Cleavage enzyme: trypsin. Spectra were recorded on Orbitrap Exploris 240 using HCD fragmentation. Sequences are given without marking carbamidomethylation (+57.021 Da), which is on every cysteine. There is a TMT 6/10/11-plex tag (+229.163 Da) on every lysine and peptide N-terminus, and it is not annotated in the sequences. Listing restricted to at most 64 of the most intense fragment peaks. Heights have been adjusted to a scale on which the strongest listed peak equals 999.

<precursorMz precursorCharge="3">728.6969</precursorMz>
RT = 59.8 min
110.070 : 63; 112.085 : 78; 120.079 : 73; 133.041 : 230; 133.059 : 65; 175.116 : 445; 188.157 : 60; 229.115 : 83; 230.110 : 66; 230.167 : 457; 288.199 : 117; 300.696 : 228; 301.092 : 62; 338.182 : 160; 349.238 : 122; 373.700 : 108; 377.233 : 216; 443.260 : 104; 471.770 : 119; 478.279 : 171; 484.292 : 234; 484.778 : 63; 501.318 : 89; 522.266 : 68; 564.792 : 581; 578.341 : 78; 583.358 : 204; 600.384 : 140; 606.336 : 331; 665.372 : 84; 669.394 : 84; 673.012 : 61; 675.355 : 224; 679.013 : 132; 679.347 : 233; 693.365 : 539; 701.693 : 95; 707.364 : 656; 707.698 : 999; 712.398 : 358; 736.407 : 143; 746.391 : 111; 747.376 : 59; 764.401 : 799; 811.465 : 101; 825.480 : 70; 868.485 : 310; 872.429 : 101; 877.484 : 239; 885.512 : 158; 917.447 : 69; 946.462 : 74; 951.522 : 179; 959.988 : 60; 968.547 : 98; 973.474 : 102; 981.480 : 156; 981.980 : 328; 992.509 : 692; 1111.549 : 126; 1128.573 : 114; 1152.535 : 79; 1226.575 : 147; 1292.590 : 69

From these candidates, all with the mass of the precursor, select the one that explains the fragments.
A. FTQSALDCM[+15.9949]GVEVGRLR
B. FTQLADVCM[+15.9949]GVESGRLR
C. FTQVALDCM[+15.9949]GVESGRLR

The peptide is FTQSALDCM[+15.9949]GVEVGRLR (A). For the b and y ions, the match counts are 15 for A, 6 for B and 6 for C.

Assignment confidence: 99%
Marked peaks:
* 175.12 = y(1)
* 288.20 = y(2)
* 501.32 = y(4)
* 600.38 = y(5)
* 300.70 = y(5) 2+
* 885.51 = y(8)
* 443.26 = y(8) 2+
* 377.23 = b(1)
* 478.28 = b(2)
* 606.34 = b(3)
* 693.37 = b(4)
* 764.40 = b(5)
* 877.48 = b(6)
* 992.51 = b(7)
* 1152.54 = b(8)
* 484.29 = y(4)-NH3
* 583.36 = y(5)-NH3
* 712.40 = y(6)-NH3
* 811.47 = y(7)-NH3
* 868.49 = y(8)-NH3
* 968.55 = y(9)-CH4SO
* 1128.57 = y(10)-CH4SO
* 675.36 = b(4)-H2O
* 746.39 = b(5)-H2O
* 747.38 = b(5)-NH3
* 1292.59 = b(10)-CH4SO
* 349.24 = a(1)
* 578.34 = a(3)
* 665.37 = a(4)
* 736.41 = a(5)
* 707.36 = parent-CH4SO 3+
* 229.12 = internal LD
* 230.11 = internal TQ
* 112.09 = imm. R-NH3
* 120.08 = imm. F
* 133.04 = imm. C(cam)
* 230.17 = whole tag
* 707.70 = parent-CH4SO 3+ isotope